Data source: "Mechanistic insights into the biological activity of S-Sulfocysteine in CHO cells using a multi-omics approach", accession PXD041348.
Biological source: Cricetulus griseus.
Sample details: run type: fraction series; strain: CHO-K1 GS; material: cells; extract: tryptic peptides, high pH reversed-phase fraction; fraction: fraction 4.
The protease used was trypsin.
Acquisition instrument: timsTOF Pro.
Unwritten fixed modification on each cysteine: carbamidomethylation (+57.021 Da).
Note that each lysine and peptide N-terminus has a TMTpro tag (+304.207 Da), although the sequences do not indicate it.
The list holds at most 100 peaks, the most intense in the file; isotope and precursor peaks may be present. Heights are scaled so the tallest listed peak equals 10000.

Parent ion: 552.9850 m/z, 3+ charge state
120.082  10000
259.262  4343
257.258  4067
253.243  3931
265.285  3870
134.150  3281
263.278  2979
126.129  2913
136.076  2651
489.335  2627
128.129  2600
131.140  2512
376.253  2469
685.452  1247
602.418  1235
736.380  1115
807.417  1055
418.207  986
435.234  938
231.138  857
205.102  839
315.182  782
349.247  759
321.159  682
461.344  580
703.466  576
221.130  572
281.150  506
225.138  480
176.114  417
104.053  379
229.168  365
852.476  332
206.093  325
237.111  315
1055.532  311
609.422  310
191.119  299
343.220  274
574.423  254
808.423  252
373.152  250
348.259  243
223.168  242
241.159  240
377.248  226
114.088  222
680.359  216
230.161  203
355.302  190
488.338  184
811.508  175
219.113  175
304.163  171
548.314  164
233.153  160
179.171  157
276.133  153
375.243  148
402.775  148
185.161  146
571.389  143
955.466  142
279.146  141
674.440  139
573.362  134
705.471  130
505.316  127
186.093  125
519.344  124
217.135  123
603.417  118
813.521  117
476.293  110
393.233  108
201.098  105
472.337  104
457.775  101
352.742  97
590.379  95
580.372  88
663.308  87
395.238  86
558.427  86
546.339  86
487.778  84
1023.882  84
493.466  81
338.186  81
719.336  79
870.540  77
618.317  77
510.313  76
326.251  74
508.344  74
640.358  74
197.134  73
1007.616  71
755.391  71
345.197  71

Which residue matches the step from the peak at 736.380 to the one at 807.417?
The gap is 71.037, which matches alanine (A), residue mass 71.037.

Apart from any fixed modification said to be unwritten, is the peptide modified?
No reportable modification.

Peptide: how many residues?
12 residues long.

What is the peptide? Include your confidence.
1. ALITFAGMIPYR [near certain]

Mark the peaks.
104.05 imm M; 120.08 imm F; 126.13 reporter; 128.13 reporter; 131.14 reporter; 134.15 reporter; 136.08 imm Y; 191.12 int FA-28; 219.11 int FA; 276.13 int FAG; 321.16 y(2)-17; 348.26 a(1); 376.25 b(1); 418.21 y(3)-17; 435.23 y(3); 461.34 a(2); 489.34 b(2); 548.31 y(4); 574.42 a(3); 602.42 b(3); 603.42 b(3) 13C; 685.45 b(4)-18; 703.47 b(4); 736.38 y(6); 807.42 y(7); 808.42 y(7) 13C; 1055.53 y(9)